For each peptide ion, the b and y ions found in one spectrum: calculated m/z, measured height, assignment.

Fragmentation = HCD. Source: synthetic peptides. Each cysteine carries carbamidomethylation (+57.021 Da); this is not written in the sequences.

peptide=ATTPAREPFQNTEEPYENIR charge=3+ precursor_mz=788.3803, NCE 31
mass=173.09;height=70 <b2>
mass=175.12;height=70 <y1>
mass=288.20;height=30 <y2>
mass=396.21;height=240 <y6++>
mass=402.25;height=100 <y3>
mass=531.29;height=110 <y4>
mass=550.28;height=10 <b10++>
mass=598.33;height=30 <b6>
mass=607.30;height=10 <b11++>
mass=657.83;height=20 <b12++>
mass=694.35;height=120 <y5>
mass=727.37;height=80 <b7>
mass=791.40;height=1000 <y6>
mass=920.45;height=340 <y7>
mass=961.46;height=20 <y15++>
mass=971.49;height=110 <b9>
mass=996.97;height=30 <y16++>
mass=1045.50;height=610 <y17++>
mass=1049.49;height=240 <y8>
mass=1096.02;height=130 <y18++>
mass=1099.55;height=100 <b10>
mass=1150.54;height=110 <y9>
mass=1213.60;height=40 <b11>
mass=1264.58;height=110 <y10>
mass=1392.64;height=20 <y11>
mass=1443.69;height=20 <b13>
mass=1572.73;height=30 <b14>

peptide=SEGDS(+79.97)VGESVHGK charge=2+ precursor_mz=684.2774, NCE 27
mass=147.11;height=150 <y1>
mass=204.13;height=340 <y2>
mass=217.08;height=270 <b2>
mass=274.10;height=90 <b3>
mass=341.19;height=290 <y3>
mass=389.13;height=160 <b4>
mass=440.26;height=70 <y4>
mass=576.24;height=640 <y11++>
mass=656.34;height=110 <y6>
mass=713.36;height=1000 <y7>
mass=812.43;height=180 <y8>
mass=979.42;height=170 <y9>
mass=1151.47;height=230 <y11>
mass=1164.42;height=130 <b11>

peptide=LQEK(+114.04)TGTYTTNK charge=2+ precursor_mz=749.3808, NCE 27
mass=147.11;height=90 <y1>
mass=242.15;height=720 <b2>
mass=261.16;height=190 <y2>
mass=362.20;height=210 <y3>
mass=371.19;height=250 <b3>
mass=463.25;height=290 <y4>
mass=564.29;height=60 <y9++>
mass=613.33;height=280 <b4>
mass=626.31;height=190 <y5>
mass=628.81;height=360 <y10++>
mass=676.33;height=20 <b11++>
mass=692.84;height=500 <y11++>
mass=714.38;height=180 <b5>
mass=727.36;height=130 <y6>
mass=771.40;height=30 <b6>
mass=784.38;height=660 <y7>
mass=872.45;height=50 <b7>
mass=885.43;height=950 <y8>
mass=1035.51;height=100 <b8>
mass=1127.57;height=490 <y9>
mass=1136.56;height=70 <b9>
mass=1237.61;height=50 <b10>
mass=1256.61;height=1000 <y10>
mass=1351.65;height=20 <b11>

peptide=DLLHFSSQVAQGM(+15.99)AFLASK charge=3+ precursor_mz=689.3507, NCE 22
mass=147.11;height=110 <y1>
mass=229.12;height=60 <b2>
mass=234.14;height=260 <y2>
mass=305.18;height=210 <y3>
mass=418.27;height=150 <y4>
mass=420.72;height=160 <y8++>
mass=464.73;height=290 <b8++>
mass=484.75;height=330 <y9++>
mass=514.26;height=840 <b9++>
mass=520.27;height=420 <y10++>
mass=549.78;height=550 <b10++>
mass=565.33;height=130 <y5>
mass=569.80;height=100 <y11++>
mass=613.81;height=120 <b11++>
mass=633.83;height=80 <y12++>
mass=636.37;height=130 <y6>
mass=642.32;height=180 <b12++>
mass=713.36;height=60 <b6>
mass=715.84;height=70 <b13++>
mass=751.36;height=90 <b14++>
mass=783.41;height=120 <y7>
mass=824.89;height=50 <b15++>
mass=840.43;height=1000 <y8>
mass=881.44;height=120 <b16++>
mass=916.95;height=50 <b17++>
mass=928.45;height=660 <b8>
mass=968.49;height=780 <y9>
mass=1027.52;height=420 <b9>
mass=1039.52;height=400 <y10>
mass=1098.56;height=280 <b10>
mass=1226.62;height=90 <b11>

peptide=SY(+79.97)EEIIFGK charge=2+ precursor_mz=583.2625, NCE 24
mass=147.11;height=120 <y1>
mass=204.13;height=580 <y2>
mass=331.07;height=860 <b2>
mass=351.20;height=1000 <y3>
mass=460.11;height=350 <b3>
mass=464.29;height=830 <y4>
mass=577.37;height=280 <y5>
mass=589.15;height=670 <b4>
mass=702.24;height=520 <b5>
mass=706.41;height=330 <y6>
mass=815.32;height=220 <b6>
mass=835.46;height=940 <y7>
mass=962.39;height=120 <b7>
mass=1019.41;height=20 <b8>
mass=1078.49;height=150 <y8>

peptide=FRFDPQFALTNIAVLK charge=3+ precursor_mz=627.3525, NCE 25
mass=147.11;height=110 <y1>
mass=260.20;height=160 <y2>
mass=283.64;height=30 <b4++>
mass=304.18;height=20 <b2>
mass=332.17;height=50 <b5++>
mass=359.27;height=120 <y3>
mass=379.74;height=60 <y7++>
mass=396.20;height=470 <b6++>
mass=430.30;height=160 <y4>
mass=436.28;height=140 <y8++>
mass=469.73;height=790 <b7++>
mass=471.80;height=30 <y9++>
mass=505.25;height=1000 <b8++>
mass=543.39;height=100 <y5>
mass=545.34;height=70 <y10++>
mass=561.79;height=220 <b9++>
mass=566.27;height=340 <b4>
mass=612.31;height=120 <b10++>
mass=657.43;height=350 <y6>
mass=657.89;height=70 <y12++>
mass=663.32;height=50 <b5>
mass=669.34;height=40 <b11++>
mass=725.88;height=70 <b12++>
mass=758.48;height=900 <y7>
mass=761.40;height=60 <b13++>
mass=791.38;height=740 <b6>
mass=810.93;height=30 <b14++>
mass=871.56;height=700 <y8>
mass=938.45;height=170 <b7>
mass=942.60;height=410 <y9>
mass=1009.49;height=280 <b8>
mass=1089.67;height=210 <y10>
mass=1122.57;height=40 <b9>

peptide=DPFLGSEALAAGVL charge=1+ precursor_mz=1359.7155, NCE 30
mass=213.09;height=60 <b2>
mass=360.16;height=580 <b3>
mass=473.24;height=310 <b4>
mass=530.26;height=300 <b5>
mass=617.29;height=170 <b6>
mass=746.34;height=310 <b7>
mass=817.37;height=1000 <b8>
mass=930.46;height=640 <b9>
mass=1001.49;height=500 <b10>
mass=1072.53;height=150 <b11>
mass=1129.55;height=130 <b12>

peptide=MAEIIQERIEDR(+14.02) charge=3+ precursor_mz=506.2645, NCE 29
mass=189.13;height=70 <y1>
mass=203.08;height=150 <b2>
mass=304.16;height=50 <y2>
mass=332.13;height=80 <b3>
mass=351.70;height=20 <y5++>
mass=416.22;height=20 <y6++>
mass=480.25;height=90 <y7++>
mass=536.79;height=280 <y8++>
mass=593.33;height=360 <y9++>
mass=657.85;height=970 <y10++>
mass=693.37;height=1000 <y11++>

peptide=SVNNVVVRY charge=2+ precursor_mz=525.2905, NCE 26
mass=182.08;height=50 <y1>
mass=187.11;height=310 <b2>
mass=301.15;height=60 <b3>
mass=338.18;height=250 <y2>
mass=415.19;height=120 <b4>
mass=432.24;height=120 <y7++>
mass=434.75;height=30 <b8++>
mass=437.25;height=280 <y3>
mass=514.26;height=160 <b5>
mass=536.32;height=1000 <y4>
mass=613.33;height=30 <b6>
mass=635.39;height=290 <y5>
mass=712.40;height=20 <b7>
mass=749.43;height=300 <y6>
mass=863.47;height=960 <y7>
mass=868.50;height=20 <b8>

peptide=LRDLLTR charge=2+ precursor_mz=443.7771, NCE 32
mass=175.12;height=1000 <y1>
mass=270.19;height=30 <b2>
mass=276.17;height=30 <y2>
mass=385.22;height=650 <b3>
mass=389.25;height=80 <y3>
mass=498.30;height=400 <b4>
mass=502.33;height=680 <y4>
mass=611.39;height=440 <b5>
mass=617.36;height=320 <y5>
mass=712.44;height=190 <b6>

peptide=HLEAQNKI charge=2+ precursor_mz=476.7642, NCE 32
mass=132.10;height=60 <y1>
mass=226.12;height=790 <b4++>
mass=251.15;height=1000 <b2>
mass=260.20;height=220 <y2>
mass=374.24;height=120 <y3>
mass=380.19;height=290 <b3>
mass=451.23;height=420 <b4>
mass=502.30;height=20 <y4>
mass=573.34;height=110 <y5>
mass=579.29;height=520 <b5>
mass=693.33;height=320 <b6>
mass=702.38;height=290 <y6>
mass=815.46;height=190 <y7>
mass=821.43;height=50 <b7>

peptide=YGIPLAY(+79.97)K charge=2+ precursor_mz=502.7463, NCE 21
mass=221.09;height=150 <b2>
mass=334.18;height=240 <b3>
mass=336.16;height=230 <y5++>
mass=392.70;height=70 <y6++>
mass=461.18;height=20 <y3>
mass=574.26;height=20 <y4>
mass=671.32;height=1000 <y5>
mass=784.40;height=20 <y6>
mass=841.42;height=40 <y7>